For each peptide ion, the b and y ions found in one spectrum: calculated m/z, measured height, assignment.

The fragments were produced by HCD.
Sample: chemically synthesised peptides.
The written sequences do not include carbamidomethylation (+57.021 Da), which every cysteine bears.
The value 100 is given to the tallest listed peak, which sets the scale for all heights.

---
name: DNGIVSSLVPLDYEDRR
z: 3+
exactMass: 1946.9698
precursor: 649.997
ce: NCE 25
moz: [166.11, 175.12, 230.08, 287.10, 331.22, 369.68, 400.18, 446.25, 499.25, 532.26, 575.29, 581.80, 586.28, 638.34, 681.85, 725.37, 738.35, 774.90, 786.40, 831.45, 853.38, 859.96, 885.47, 1063.52]
intensity: [1, 1, 10, 28, 4, 1, 10, 1, 2, 5, 1, 4, 1, 6, 11, 56, 2, 100, 1, 7, 1, 17, 1, 1]
ann: ["y2++", "y1+", "b2+", "b3+", "y2+", "y5++", "b4+", "y3+", "b5+", "y8++", "y4+", "y9++", "b6+", "y10++", "y11++", "y12++", "y5+", "y13++", "b8+", "y14++", "y6+", "y15++", "b9+", "y8+"]

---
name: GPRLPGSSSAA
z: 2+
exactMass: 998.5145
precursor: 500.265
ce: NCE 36
moz: [155.08, 161.09, 248.12, 261.16, 289.67, 311.18, 333.19, 376.71, 420.22, 424.27, 455.74, 521.32, 576.26, 578.34, 665.37, 752.40, 839.44, 910.47]
intensity: [21, 100, 11, 13, 13, 46, 51, 15, 18, 49, 8, 13, 10, 71, 78, 66, 92, 9]
ann: ["b2+", "y2+", "y3+", "b5++", "b6++", "b3+", "b7++", "b8++", "b9++", "b4+", "b10++", "b5+", "y7+", "b6+", "b7+", "b8+", "b9+", "b10+"]

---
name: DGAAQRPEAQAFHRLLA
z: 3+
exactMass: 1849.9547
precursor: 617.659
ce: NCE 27
moz: [173.06, 203.14, 244.09, 300.15, 305.20, 315.13, 378.73, 414.25, 448.71, 472.32, 478.28, 512.74, 513.80, 548.26, 626.84, 704.89, 756.45, 768.38, 768.92, 804.44, 824.92, 827.49, 839.96, 868.47, 896.42, 1095.52]
intensity: [82, 21, 88, 9, 25, 29, 30, 17, 22, 26, 9, 47, 9, 32, 13, 40, 100, 14, 78, 80, 13, 74, 33, 25, 33, 15]
ann: ["b2+", "y2+", "b3+", "b6++", "y5++", "b4+", "y6++", "y7++", "b9++", "y4+", "y8++", "b10++", "y9++", "b11++", "y11++", "y12++", "y6+", "b14++", "y13++", "y14++", "b15++", "y7+", "y15++", "y16++", "b9+", "b11+"]

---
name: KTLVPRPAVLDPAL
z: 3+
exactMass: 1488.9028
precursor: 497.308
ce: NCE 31
moz: [132.10, 203.14, 230.15, 300.19, 343.23, 348.23, 415.22, 432.28, 442.30, 481.81, 538.35, 539.36, 574.35, 595.87, 630.89, 644.39, 679.91, 695.46, 863.55, 962.61, 1075.70, 1190.73]
intensity: [31, 4, 3, 6, 1, 1, 1, 1, 7, 12, 10, 2, 1, 100, 2, 10, 12, 1, 1, 4, 2, 7]
ann: ["y1+", "y2+", "b2+", "y3+", "b3+", "b6++", "y4+", "b8++", "b4+", "b9++", "b10++", "b5+", "y11++", "b11++", "y12++", "b12++", "b13++", "b6+", "b8+", "b9+", "b10+", "b11+"]

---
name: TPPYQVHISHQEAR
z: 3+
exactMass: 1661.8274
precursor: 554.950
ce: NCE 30
moz: [175.12, 199.11, 246.16, 296.16, 320.66, 364.18, 375.20, 412.21, 420.72, 489.25, 503.26, 538.78, 602.81, 640.32, 684.34, 727.35, 732.87, 781.40, 823.41, 840.43, 977.49, 1076.56, 1204.62]
intensity: [4, 15, 8, 1, 2, 3, 2, 1, 3, 20, 5, 4, 7, 6, 14, 19, 100, 6, 1, 10, 12, 4, 1]
ann: ["y1+", "b2+", "y2+", "b3+", "y5++", "y6++", "y3+", "b7++", "y7++", "y8++", "y4+", "y9++", "y10++", "y5+", "y11++", "y6+", "y12++", "y13++", "b7+", "y7+", "y8+", "y9+", "y10+"]

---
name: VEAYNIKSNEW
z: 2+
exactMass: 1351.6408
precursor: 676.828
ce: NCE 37
moz: [205.10, 229.12, 300.16, 334.14, 577.26, 663.31, 690.35, 776.39, 890.44, 1053.50, 1124.54]
intensity: [35, 100, 28, 3, 4, 32, 3, 10, 8, 6, 5]
ann: ["y1+", "b2+", "b3+", "y2+", "b5+", "y5+", "b6+", "y6+", "y7+", "y8+", "y9+"]

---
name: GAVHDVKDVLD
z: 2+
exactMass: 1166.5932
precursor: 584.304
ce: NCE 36
moz: [129.07, 134.04, 228.13, 247.13, 354.20, 365.19, 411.71, 461.24, 470.74, 480.22, 520.27, 579.29, 589.32, 688.39, 707.38, 803.41, 822.41, 921.48, 940.47]
intensity: [11, 10, 9, 63, 5, 40, 100, 40, 45, 84, 3, 96, 17, 11, 21, 20, 87, 39, 20]
ann: ["b2+", "y1+", "b3+", "y2+", "b7++", "b4+", "b8++", "b9++", "y8++", "b5+", "y9++", "b6+", "y5+", "y6+", "b7+", "y7+", "b8+", "b9+", "y8+"]

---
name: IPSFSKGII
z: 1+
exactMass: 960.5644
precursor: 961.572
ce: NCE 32
moz: [211.14, 298.18, 430.30, 445.24, 517.33, 532.28, 660.37, 664.40, 717.39, 751.43, 830.48, 848.49]
intensity: [17, 14, 35, 14, 19, 20, 57, 9, 100, 6, 67, 41]
ann: ["b2+", "b3+", "y4+", "b4+", "y5+", "b5+", "b6+", "y6+", "b7+", "y7+", "b8+", "y8+"]

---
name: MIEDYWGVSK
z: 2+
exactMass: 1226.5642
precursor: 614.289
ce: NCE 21
moz: [147.11, 234.14, 245.13, 333.21, 374.17, 390.23, 489.20, 492.23, 548.77, 576.31, 652.26, 739.38, 838.34, 854.40, 895.37, 983.45, 994.43, 1081.47, 1096.53]
intensity: [1, 8, 43, 1, 7, 7, 4, 2, 7, 8, 2, 6, 2, 20, 1, 100, 3, 1, 12]
ann: ["y1+", "y2+", "b2+", "y3+", "b3+", "y4+", "b4+", "y8++", "y9++", "y5+", "b5+", "y6+", "b6+", "y7+", "b7+", "y8+", "b8+", "b9+", "y9+"]

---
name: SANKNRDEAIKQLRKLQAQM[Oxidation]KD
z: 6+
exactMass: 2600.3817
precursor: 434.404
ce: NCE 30
moz: [134.04, 159.08, 262.14, 262.80, 273.12, 304.64, 305.81, 336.18, 393.70, 409.18, 416.24, 458.22, 490.27, 493.74, 501.62, 539.32, 542.30, 608.27, 614.33, 687.88]
intensity: [100, 79, 54, 5, 5, 6, 4, 8, 51, 72, 13, 63, 34, 64, 43, 17, 16, 21, 23, 11]
ann: ["y1+", "b2+", "y2+", "b7+++", "b3+", "y5++", "b8+++", "b6++", "b7++", "y3+", "y10+++", "b8++", "b13+++", "b9++", "y12+++", "y13+++", "b14+++", "y5+", "b11++", "y11++"]